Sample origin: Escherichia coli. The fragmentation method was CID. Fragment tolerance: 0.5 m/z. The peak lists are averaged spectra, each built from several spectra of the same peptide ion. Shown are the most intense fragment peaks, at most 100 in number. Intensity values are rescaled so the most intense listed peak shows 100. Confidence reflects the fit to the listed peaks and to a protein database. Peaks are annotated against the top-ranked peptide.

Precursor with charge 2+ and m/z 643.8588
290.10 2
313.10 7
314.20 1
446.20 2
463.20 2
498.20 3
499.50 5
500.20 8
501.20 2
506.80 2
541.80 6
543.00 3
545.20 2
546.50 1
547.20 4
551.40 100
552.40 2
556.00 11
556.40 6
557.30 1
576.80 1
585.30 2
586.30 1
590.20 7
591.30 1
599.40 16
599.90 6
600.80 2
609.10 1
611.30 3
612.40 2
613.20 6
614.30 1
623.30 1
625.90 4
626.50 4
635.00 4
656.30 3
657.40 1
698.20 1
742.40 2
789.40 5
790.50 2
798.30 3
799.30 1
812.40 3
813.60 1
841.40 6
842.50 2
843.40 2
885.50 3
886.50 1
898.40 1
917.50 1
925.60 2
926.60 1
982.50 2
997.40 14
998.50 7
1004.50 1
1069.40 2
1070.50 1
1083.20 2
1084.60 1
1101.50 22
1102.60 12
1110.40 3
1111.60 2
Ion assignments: 290.10 = y3, 545.20 = y6, 789.40 = y8, 1101.50 = y11, 551.40 = y11²⁺, 498.20 = b5, 742.40 = b7, 841.40 = b8, 997.40 = b10, 556.00 = b11²⁺, 599.40 = b12²⁺, 790.50 = y8 13C, 842.50 = b8 13C, 998.50 = b10 13C, 1102.60 = y11 13C
Plausible peptides: {"GQPSKPFVGVLSA": 0.99}
Molecular formula: C59H95N15O17
Share of listed intensity explained: 60%
Backbone bonds with an ion: 7 of 12
Species: Escherichia coli